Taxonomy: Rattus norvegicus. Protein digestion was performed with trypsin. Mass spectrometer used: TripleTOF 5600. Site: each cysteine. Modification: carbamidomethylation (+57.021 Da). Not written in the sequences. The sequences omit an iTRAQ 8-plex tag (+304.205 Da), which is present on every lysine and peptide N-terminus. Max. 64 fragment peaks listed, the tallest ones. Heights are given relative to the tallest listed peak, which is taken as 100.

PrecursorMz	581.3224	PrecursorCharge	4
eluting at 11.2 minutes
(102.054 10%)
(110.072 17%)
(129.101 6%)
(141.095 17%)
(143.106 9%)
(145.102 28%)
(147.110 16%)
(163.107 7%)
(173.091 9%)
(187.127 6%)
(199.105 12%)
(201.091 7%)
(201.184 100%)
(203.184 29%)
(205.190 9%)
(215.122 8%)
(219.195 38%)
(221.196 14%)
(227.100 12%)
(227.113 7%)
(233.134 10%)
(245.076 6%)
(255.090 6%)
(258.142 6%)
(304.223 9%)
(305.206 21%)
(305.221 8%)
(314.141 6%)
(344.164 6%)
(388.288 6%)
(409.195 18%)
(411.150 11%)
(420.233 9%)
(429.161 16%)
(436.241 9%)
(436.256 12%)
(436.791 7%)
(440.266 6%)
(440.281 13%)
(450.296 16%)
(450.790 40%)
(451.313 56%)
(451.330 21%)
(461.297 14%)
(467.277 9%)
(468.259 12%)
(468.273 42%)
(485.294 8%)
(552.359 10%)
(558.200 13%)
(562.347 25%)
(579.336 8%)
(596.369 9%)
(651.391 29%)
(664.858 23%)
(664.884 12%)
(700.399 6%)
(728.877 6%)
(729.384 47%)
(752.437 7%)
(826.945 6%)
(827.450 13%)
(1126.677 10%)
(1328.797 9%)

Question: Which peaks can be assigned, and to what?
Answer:
immonium E	102.054
a1	440.281
b2++	450.790
y1	451.313
b1	468.273
internal-PESDE	558.200
y2-H2O	562.347
y3	651.391
b6++	664.858
b7++	729.384
y4	752.437
b9-H2O++	827.450

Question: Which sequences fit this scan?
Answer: YKPESDELTAEK
Probability: 0.99
Next best: nothing close